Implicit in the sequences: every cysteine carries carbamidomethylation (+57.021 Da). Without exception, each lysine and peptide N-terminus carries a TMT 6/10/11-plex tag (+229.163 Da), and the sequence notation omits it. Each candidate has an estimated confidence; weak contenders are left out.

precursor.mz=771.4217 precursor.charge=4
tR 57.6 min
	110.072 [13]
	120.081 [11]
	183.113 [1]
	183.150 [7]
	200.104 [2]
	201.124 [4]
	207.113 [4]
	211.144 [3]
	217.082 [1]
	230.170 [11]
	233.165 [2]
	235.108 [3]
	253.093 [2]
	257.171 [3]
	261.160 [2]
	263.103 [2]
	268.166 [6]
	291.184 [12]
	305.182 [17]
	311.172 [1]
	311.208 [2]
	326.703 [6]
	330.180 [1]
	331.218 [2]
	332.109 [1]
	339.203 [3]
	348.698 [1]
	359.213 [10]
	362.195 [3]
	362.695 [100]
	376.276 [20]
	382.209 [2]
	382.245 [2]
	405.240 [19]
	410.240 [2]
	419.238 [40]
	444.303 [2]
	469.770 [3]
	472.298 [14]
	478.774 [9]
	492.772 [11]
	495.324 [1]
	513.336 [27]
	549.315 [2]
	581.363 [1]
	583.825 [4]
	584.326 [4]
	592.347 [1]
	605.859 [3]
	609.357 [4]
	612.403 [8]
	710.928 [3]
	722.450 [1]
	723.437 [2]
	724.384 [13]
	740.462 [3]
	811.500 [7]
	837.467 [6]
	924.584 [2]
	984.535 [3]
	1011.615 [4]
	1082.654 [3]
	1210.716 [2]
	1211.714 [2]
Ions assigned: 376.276 (y1+ +K), 513.336 (y2+ +H), 257.171 (y2++), 612.403 (y3+ +V), 740.462 (y4+ +Q), 811.500 (y5+ +A), 924.584 (y6+ +L), 1011.615 (y7+ +S), 1082.654 (y8+ +A), 1210.716 (y10+ +GA), 605.859 (y10++), 710.928 (y12++ +PL), 359.213 (b1+ +E), 472.298 (b2+ +I), 609.357 (b3+ +H), 305.182 (b3++), 724.384 (b4+ +D), 362.695 (b4++), 837.467 (b5+ +L), 419.238 (b5++), 984.535 (b6+ +F), 492.772 (b6++), 549.315 (b7++ +L), 495.324 (y2-H2O+), 722.450 (y4-H2O+), 723.437 (y4-NH3+), 583.825 (b8-H2O++), 331.218 (a1+), 444.303 (a2+), 581.363 (a3+), 183.113 (internal-LS-H2O), 183.150 (internal-PL-CO), 200.104 (internal-AQ), 201.124 (internal-LS), 207.113 (internal-SF-CO), 211.144 (internal-PL), 217.082 (internal-DT), 233.165 (internal-LF-CO), 235.108 (internal-SF), 253.093 (internal-HD), 261.160 (internal-LF), 263.103 (internal-FD), 268.166 (internal-PLG), 332.109 (internal-DDT), 339.203 (internal-PLGA), 410.240 (internal-PLGAA), 110.072 (immonium H), 120.081 (immonium F), 230.170 (cleaved tag), 584.326 (b8-H2O++ isotope), 1211.714 (y10+ isotope)
What it could be:
  EIHDLFLSFDDTPLGAASLAQVHK (99%)
Mods: only the fixed ones; Molecular formula: C135[13C]8H222N32[15N]2O41; Theoretical neutral mass: 3081.6541 Da; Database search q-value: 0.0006; Protein match: AarF domain-containing protein kinase 1 (Adck1, Q9D0L4); Protein's organism: Mus musculus; Measured neutral mass: 3081.658 Da; Residues the ladder does not order: S8-T12, P13-L14, G15-A16

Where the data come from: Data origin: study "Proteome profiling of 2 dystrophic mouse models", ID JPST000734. The sample is from Mus musculus. Enzymatic digestion was performed using trypsin. Acquired on Q Exactive with HCD.